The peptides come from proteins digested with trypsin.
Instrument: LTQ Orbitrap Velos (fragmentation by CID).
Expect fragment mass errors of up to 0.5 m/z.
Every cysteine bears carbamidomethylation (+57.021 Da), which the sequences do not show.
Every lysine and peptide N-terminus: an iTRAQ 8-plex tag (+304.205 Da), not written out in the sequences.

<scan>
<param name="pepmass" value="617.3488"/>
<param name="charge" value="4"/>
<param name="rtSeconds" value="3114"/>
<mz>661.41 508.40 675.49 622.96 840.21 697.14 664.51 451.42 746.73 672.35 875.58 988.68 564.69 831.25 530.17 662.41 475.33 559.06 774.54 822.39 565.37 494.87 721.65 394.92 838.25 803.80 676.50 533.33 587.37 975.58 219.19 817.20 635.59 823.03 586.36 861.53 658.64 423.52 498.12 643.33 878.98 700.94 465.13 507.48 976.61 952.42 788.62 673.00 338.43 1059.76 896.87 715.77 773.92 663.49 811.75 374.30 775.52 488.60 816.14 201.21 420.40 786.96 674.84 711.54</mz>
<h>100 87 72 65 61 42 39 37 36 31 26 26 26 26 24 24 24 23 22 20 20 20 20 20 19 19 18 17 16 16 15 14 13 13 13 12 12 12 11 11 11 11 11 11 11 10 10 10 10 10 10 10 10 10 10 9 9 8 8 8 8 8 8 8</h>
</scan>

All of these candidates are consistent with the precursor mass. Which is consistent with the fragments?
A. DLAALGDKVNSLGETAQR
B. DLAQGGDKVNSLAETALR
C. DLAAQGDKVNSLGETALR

A. Matches among the b and y ions: 17 for A, 6 for B and 11 for C.

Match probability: 0.99
Interpreted peaks: y3 = 374.30, y4 = 475.33, y6 = 661.41, y7 = 774.54, y8 = 861.53, y9 = 975.58, y9^2 = 488.60, y12^2 = 811.75, y13^2 = 840.21, y14^2 = 896.87, b1 = 420.40, b2 = 533.33, b4 = 675.49, b5 = 788.62, b8^2 = 697.14, b9^2 = 746.73, b10^2 = 803.80, b11-H2O^2 = 838.25, y5-H2O or b3-H2O = 586.36, y6 13C = 662.41, b4 13C = 676.50, y7 13C = 775.52, y9 13C = 976.61